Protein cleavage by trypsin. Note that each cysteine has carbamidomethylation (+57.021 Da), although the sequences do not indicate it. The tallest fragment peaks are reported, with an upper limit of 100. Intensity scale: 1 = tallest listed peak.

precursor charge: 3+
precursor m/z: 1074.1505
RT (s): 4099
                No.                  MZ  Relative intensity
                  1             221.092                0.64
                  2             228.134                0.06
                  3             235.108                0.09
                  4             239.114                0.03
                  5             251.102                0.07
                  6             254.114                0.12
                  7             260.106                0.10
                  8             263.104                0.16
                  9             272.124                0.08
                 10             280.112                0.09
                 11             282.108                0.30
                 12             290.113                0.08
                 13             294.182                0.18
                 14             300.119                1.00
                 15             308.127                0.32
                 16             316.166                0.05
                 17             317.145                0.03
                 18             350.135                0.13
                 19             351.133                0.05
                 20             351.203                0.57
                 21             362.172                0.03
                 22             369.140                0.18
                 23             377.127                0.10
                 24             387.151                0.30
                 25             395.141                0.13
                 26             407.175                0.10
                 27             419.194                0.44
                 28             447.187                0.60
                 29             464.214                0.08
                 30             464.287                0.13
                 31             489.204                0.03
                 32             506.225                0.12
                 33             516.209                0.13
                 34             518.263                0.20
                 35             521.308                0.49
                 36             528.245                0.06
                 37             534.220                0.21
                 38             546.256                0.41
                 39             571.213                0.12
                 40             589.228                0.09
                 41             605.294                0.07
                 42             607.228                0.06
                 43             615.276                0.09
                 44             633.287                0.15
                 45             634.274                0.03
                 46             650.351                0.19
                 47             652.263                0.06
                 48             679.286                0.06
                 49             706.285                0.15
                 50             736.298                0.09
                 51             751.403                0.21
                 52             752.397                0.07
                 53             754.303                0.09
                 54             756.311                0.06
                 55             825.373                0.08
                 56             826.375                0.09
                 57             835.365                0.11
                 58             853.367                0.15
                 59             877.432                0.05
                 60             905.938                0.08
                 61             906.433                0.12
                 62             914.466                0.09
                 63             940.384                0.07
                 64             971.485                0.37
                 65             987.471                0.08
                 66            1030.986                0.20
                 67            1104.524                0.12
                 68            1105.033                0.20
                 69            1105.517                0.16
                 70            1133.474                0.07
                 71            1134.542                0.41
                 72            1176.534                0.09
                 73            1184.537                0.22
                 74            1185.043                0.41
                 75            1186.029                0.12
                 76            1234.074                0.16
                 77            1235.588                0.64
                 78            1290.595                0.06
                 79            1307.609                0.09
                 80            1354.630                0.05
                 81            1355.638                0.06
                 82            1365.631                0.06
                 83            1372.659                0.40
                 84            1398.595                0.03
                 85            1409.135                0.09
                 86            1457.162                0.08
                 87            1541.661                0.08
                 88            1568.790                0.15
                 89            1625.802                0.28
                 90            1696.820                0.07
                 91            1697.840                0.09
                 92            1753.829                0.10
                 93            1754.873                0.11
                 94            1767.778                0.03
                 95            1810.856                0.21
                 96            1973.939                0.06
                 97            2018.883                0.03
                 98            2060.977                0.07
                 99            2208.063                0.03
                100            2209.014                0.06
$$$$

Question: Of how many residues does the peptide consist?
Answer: A total of 30 residues.

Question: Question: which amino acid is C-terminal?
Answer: The residue is lysine (K).

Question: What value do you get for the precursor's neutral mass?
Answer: 3219.430 Da, obtained as 3 × (m/z − 1.00728).

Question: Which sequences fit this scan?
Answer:
1) GYSPSDFVCFSYGGAGPVHTYGYTEGLGFK | high, 99%

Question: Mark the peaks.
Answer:
221.092,b2
228.134,int. GLG
235.108,int. FS
239.114,int. HT
251.102,int. YS
254.114,int. SPS-H2O
260.106,int. VC
263.104,int. DF
272.124,int. SPS
282.108,int. PSD-H2O
290.113,b3-H2O
294.182,y2
300.119,int. PSD
308.127,b3
350.135,int. SDF
351.203,y3
362.172,int. DFV
377.127,int. CFS-H2O
387.151,int. SPSD
395.141,int. CFS
407.175,int. FVC
447.187,int. PSDF
464.287,y4
521.308,y5
546.256,int. PSDFV
589.228,b6-H2O
607.228,b6
650.351,y6
706.285,int. PSDFVC
736.298,b7-H2O
751.403,y7
754.303,b7
825.373,a8
835.365,b8-H2O
853.367,b8
877.432,y17^2
905.938,y18^2
906.433,y18^2 13C
914.466,y8
971.485,y9
987.471,y19^2
1030.986,y20^2
1104.524,y21^2
1105.033,y21^2 13C
1134.542,y10
1184.537,y22^2
1185.043,y22^2 13C
1234.074,y23^2
1235.588,y11
1307.609,y24^2
1354.630,y12-H2O
1355.638,y12-NH3
1372.659,y12
1457.162,y27^2
1568.790,y14
1625.802,y15
1696.820,y16
1753.829,y17
1810.856,y18
1973.939,y19
2060.977,y20
2208.063,y21

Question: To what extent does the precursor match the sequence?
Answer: The computed m/z is 1074.1501; the error is therefore +0.4 ppm.

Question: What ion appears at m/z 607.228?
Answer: For m/z 607.228, the assignment is b6: the first 6 residues (GYSPSD), charge 1+.

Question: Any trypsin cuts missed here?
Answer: Missed sites: 0.